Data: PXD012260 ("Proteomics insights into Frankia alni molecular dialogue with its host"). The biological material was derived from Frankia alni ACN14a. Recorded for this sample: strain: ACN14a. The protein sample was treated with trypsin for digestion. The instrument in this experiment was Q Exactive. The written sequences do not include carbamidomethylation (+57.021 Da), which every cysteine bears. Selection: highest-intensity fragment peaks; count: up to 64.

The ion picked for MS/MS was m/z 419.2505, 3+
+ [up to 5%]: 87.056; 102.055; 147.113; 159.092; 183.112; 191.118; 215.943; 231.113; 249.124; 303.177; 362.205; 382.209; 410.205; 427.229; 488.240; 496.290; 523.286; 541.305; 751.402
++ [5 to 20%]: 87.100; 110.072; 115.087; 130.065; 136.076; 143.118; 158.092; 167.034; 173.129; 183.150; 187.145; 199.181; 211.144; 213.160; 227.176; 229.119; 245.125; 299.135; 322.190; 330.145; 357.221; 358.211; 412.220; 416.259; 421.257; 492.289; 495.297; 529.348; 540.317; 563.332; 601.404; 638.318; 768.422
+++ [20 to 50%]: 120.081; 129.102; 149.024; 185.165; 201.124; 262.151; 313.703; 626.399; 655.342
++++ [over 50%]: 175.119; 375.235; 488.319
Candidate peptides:
1. DLKPSNILLSR (very strong, 99%)
Modifications: none
Calculated mass: 1254.7296 Da
Precursor mass error: +0.1 ppm
Bond coverage: 6 of 10
Source protein: Serine/threonine-protein kinase pkwA (FRAAL5541, Q0RED6)
Location: 168-178
Order not fixed by the main ion series: D1-L2, K3-N6
Marked peaks: y3+ = 375.235; y4+ = 488.319; y1+ = 175.119; a2+ = 201.124; b6+ = 655.342; y2+ = 262.151; b7+ = 768.422; y2-NH3+ = 245.125; internal-IL-CO = 199.181; y1-NH3+ = 158.092; b6-NH3+ = 638.318; internal-PSN = 299.135; y3-H2O+ = 357.221; internal-PSNI = 412.220; b2+ = 229.119; y5+ = 601.404; internal-IL = 227.176; y3-NH3+ = 358.211; b5-H2O+ = 523.286; internal-KPSN = 427.229; N immonium = 87.056; b7-NH3+ = 751.402